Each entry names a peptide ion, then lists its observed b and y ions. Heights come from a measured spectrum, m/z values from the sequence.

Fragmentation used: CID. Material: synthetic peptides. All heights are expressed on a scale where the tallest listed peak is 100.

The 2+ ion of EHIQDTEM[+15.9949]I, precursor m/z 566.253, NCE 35
	[267.109,4%] b(2)
	[279.137,33%] y(2)
	[380.193,7%] b(3)
	[408.180,10%] y(3)
	[427.188,4%] b(7)++
	[500.706,100%] b(8)++
	[501.732,18%] y(8)++
	[508.251,25%] b(4)
	[509.228,21%] y(4)
	[623.278,11%] b(5)
	[624.255,24%] y(5)
	[724.326,11%] b(6)
	[752.313,4%] y(6)
	[853.369,49%] b(7)
	[865.397,3%] y(7)
	[1000.404,38%] b(8)
	[1002.456,3%] y(8)

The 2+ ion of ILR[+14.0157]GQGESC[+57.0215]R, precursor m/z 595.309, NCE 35
	[175.119,8%] y(1)
	[227.175,12%] b(2)
	[304.626,1%] y(5)++
	[335.150,7%] y(2)
	[384.722,2%] b(7)++
	[397.292,15%] b(3)
	[422.182,77%] y(3)
	[428.238,2%] b(8)++
	[454.314,8%] b(4)
	[482.225,15%] y(8)++
	[508.253,5%] b(9)++
	[538.767,9%] y(9)++
	[551.224,11%] y(4)
	[582.372,12%] b(5)
	[608.246,17%] y(5)
	[639.394,8%] b(6)
	[736.304,13%] y(6)
	[768.436,100%] b(7)
	[793.326,88%] y(7)
	[855.468,18%] b(8)
	[1015.499,20%] b(9)

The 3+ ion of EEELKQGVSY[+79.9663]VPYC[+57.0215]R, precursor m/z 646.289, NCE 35
	[259.092,1%] b(2)
	[298.136,10%] y(4)++
	[315.161,2%] b(5)++
	[335.150,2%] y(2)
	[347.671,2%] y(5)++
	[407.701,1%] b(7)++
	[469.186,1%] y(6)++
	[498.213,4%] y(3)
	[501.219,1%] b(4)
	[512.702,12%] y(7)++
	[562.236,2%] y(8)++
	[590.746,5%] y(9)++
	[595.266,100%] y(4)
	[622.266,11%] b(10)++
	[629.314,6%] b(5)
	[654.776,2%] y(10)++
	[671.800,14%] b(11)++
	[694.334,8%] y(5)
	[718.823,12%] y(11)++
	[720.326,3%] b(12)++
	[757.373,2%] b(6)
	[775.365,5%] y(12)++
	[801.858,5%] b(13)++
	[814.394,1%] b(7)
	[839.887,8%] y(13)++
	[881.873,1%] b(14)++
	[904.408,2%] y(14)++
	[913.463,2%] b(8)
	[937.364,3%] y(6)
	[1024.396,6%] y(7)

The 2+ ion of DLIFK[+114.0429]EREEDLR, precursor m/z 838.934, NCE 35
	[288.203,68%] y(2)
	[342.202,1%] b(3)
	[403.230,4%] y(3)
	[532.273,3%] y(4)
	[594.802,1%] y(8)++
	[637.822,1%] b(9)++
	[661.315,3%] y(5)
	[668.336,1%] y(9)++
	[724.878,3%] y(10)++
	[731.409,1%] b(5)
	[751.878,1%] b(11)++
	[781.420,29%] y(11)++
	[817.416,7%] y(6)
	[860.451,1%] b(6)
	[1016.552,2%] b(7)
	[1145.595,4%] b(8)
	[1274.638,13%] b(9)
	[1389.664,100%] b(10)
	[1502.749,3%] b(11)